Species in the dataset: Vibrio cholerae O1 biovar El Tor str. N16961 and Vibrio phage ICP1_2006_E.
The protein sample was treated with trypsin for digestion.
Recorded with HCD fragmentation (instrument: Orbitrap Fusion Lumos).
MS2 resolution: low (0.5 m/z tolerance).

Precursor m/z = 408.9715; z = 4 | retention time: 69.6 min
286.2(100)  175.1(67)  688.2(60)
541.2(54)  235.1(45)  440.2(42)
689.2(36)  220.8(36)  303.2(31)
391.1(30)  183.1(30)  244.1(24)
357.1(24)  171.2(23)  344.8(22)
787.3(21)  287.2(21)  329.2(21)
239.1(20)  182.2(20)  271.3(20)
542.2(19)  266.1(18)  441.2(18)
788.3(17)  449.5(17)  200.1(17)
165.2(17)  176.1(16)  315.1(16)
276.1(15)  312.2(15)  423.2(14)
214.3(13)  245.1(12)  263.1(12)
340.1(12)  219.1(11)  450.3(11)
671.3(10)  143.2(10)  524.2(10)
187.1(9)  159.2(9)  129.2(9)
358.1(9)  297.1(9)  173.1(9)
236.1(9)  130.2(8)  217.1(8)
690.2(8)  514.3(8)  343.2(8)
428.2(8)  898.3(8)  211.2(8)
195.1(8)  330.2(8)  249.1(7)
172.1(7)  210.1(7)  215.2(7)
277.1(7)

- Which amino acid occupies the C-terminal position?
  The residue is valine (V).

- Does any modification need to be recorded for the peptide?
  No, none.

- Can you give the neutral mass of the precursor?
  The neutral mass is 1631.857 Da, from (m/z − 1.00728) × 4.

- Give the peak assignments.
  175.1 (y2+ +GV), 303.2 (y3+ +K), 440.2 (y4+ +H), 220.8 (y4++), 541.2 (y5+ +T), 271.3 (y5++), 688.2 (y6+ +F), 344.8 (y6++), 787.3 (y7+ +V), 171.2 (b2+ +LG), 286.2 (b3+ +D), 357.1 (b4+ +A), 423.2 (y4-NH3+), 671.3 (y6-NH3+), 898.3 (y8-NH3+), 329.2 (a4+), 428.2 (a5+), 542.2 (y5+ isotope)

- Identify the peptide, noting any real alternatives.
  LGDAVDFQVFTHKGV - 90%

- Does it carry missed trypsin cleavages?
  No cut occurred after K13, so the count is 1.